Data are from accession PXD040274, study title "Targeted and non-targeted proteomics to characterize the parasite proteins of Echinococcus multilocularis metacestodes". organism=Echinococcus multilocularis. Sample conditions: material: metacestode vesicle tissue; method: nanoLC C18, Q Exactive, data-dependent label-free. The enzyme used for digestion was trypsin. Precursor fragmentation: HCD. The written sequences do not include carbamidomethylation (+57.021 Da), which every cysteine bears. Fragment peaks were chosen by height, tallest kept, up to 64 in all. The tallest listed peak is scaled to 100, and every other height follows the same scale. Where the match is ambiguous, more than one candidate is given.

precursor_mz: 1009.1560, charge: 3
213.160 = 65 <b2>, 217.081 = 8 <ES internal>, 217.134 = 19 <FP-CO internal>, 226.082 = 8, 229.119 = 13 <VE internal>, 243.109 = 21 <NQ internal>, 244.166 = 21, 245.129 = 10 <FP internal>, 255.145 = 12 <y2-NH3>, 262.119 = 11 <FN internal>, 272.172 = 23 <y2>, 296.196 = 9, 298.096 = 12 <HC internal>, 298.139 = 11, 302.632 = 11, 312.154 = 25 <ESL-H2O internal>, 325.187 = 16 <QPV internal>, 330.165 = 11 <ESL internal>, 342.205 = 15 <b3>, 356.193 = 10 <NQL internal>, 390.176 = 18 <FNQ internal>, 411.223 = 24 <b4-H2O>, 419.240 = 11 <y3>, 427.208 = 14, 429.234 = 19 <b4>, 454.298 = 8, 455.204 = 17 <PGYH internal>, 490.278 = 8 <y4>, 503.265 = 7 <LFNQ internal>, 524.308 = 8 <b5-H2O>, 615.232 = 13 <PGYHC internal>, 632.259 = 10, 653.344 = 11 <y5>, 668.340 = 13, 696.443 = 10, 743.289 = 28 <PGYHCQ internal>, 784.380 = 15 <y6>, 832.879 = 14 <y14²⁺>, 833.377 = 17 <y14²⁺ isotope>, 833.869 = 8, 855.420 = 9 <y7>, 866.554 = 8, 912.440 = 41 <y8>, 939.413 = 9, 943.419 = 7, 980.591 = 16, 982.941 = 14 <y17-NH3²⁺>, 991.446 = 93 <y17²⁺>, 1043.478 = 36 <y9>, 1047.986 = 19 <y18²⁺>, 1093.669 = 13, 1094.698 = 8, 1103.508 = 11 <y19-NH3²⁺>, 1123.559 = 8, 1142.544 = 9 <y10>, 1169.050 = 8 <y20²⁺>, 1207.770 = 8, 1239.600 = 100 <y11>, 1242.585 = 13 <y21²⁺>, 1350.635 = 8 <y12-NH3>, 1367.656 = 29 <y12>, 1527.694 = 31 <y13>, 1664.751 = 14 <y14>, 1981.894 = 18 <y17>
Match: LVESLFNQLPGYHCQPVMGAMYAFPR - 0.99
Chemical formula: C138H205N35O36S3; Matched intensity: 82%; Cleavages seen: 20 of 25; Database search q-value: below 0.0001; Protein's organism: Echinococcus multilocularis; Precursor neutral mass: 3024.446 Da